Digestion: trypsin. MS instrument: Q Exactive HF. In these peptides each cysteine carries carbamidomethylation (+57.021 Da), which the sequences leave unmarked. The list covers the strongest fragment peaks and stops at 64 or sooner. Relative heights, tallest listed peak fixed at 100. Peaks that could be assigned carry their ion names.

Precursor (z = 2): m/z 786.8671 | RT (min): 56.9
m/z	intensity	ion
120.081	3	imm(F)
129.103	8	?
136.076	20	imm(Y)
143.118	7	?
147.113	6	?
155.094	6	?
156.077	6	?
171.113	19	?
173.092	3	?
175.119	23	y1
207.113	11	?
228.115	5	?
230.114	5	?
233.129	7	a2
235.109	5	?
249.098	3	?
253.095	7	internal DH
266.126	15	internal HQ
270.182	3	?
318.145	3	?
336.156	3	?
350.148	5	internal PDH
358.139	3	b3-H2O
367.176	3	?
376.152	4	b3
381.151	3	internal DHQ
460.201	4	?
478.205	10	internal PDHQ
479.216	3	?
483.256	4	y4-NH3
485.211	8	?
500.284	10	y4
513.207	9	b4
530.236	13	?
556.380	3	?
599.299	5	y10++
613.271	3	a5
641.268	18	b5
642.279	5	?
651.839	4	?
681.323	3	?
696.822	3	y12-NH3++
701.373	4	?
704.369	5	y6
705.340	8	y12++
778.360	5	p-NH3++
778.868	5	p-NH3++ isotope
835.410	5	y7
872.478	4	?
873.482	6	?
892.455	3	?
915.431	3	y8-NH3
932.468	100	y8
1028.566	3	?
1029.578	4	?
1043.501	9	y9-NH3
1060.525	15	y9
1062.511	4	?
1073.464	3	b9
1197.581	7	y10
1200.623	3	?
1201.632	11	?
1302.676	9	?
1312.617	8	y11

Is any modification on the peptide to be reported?
No, none to report.

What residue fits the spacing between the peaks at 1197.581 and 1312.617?
Measured gap 115.036 versus residue mass 115.027: a match to aspartate (D).

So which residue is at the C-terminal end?
Residue: arginine (R).

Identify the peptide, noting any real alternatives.
YPDHQPMGFPLDR
Estimated probability: 99%
Runners-up: none

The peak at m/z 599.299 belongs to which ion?
The peak at m/z 599.299 is the ion y10++, which here means the last 10 residues (HQPMGFPLDR), charge 2+.